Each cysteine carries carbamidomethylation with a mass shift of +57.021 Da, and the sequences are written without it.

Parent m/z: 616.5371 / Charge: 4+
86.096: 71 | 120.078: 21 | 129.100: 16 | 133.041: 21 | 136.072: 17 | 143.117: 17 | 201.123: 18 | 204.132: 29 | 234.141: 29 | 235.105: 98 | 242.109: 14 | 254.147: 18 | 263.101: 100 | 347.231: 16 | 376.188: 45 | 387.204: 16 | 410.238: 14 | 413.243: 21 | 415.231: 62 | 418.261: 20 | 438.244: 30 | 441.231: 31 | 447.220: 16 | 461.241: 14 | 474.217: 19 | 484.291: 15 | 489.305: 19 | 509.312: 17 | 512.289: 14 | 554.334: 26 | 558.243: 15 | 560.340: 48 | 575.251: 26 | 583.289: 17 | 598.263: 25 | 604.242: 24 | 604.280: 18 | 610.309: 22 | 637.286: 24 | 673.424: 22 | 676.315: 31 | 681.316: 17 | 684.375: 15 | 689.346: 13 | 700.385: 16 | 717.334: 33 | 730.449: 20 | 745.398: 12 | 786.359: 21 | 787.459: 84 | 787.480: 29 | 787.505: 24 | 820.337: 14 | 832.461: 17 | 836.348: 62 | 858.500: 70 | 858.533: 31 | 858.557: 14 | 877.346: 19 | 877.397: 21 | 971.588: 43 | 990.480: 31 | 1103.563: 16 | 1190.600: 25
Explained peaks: 204.132 = y2+ +GK; 415.231 = y4+ +PN; 575.251 = y5+ +C; 676.315 = y6+ +T; 836.348 = y7+ +C; 637.286 = y12++; 717.334 = b5+; 129.100 = y1-H2O+; 558.243 = y5-NH3+; 689.346 = a5+; 86.096 = immonium L/I
Peptide: KCEWLCLLSPSGPVCTCPNGK (90%)
Modified residues: only the fixed ones
Intensity explained: 21%
Bonds covered: 7 of 20
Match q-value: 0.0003
Organism: Homo sapiens
Observed mass: 2462.119 Da
Stretches of unproven order: K1-L5, C6-S9, P10-V14, P18-N19, G20-K21

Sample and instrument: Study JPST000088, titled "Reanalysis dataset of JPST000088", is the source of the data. Origin (species): Homo sapiens. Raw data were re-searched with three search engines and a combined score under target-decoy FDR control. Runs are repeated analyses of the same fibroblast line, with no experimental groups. Human dermal fibroblast proteome digested, analysed without prefractionation on a two-meter-long monolithic silica C18 capillary column coupled to a TripleTOF 5600; searched with ProteinPilot, X!Tandem and Comet at 1% FDR. The enzyme used for digestion was trypsin. Spectrometer: TripleTOF 5600.